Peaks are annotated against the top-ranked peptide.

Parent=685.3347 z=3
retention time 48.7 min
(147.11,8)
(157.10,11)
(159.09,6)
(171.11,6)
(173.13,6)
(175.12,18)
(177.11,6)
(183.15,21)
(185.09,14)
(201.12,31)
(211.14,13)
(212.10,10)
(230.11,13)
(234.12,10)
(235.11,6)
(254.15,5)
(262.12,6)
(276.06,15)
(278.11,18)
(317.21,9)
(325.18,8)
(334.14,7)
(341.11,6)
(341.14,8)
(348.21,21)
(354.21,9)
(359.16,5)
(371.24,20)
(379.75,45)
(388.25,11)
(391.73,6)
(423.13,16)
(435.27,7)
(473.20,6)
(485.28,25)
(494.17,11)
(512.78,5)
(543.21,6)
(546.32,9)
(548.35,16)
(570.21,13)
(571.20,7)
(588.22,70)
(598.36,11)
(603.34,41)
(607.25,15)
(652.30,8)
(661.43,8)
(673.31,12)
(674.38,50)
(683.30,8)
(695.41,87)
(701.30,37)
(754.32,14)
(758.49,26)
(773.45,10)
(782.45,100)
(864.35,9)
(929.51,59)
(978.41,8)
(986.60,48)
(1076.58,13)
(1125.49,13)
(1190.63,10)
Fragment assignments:
  175.12 y1 +R
  371.24 y3 +PV
  485.28 y4 +N
  598.36 y5 +L
  695.41 y6 +P
  348.21 y6++
  782.45 y7 +S
  391.73 y7++
  929.51 y8 +F
  1076.58 y9 +F
  1190.63 y10 +N
  230.11 b2 +[Carbamidomethyl]-AT
  359.16 b3 +E
  473.20 b4 +N
  588.22 b5 +D
  701.30 b6 +I
  978.41 b8 +YN
  354.21 y3-NH3
  212.10 b2-H2O
  341.14 b3-H2O
  570.21 b5-H2O
  571.20 b5-NH3
  683.30 b6-H2O
  673.31 a6
  157.10 internal SP-CO
  183.15 internal PL-CO
  185.09 internal SP
  211.14 internal PL
  234.12 internal NF-CO
  235.11 internal FS
  262.12 internal NF
  278.11 internal YN
  325.18 internal PLN
ID: [Carbamidomethyl]-ATENDIYNFFSPLNPVR, 0.70 or anything else, 0.30

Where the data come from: Species sampled: Homo sapiens. Sample conditions: strain: HepG2; material: cell lysate; genotype: stable expression of FLAG-tagged CAD; treatment: pull-down with bait FLAG-CAD; extract: anti-FLAG M2 affinity purification, on-bead tryptic digest. The digestion used trypsin. Instrument used: Q Exactive. Fragmentation used: HCD.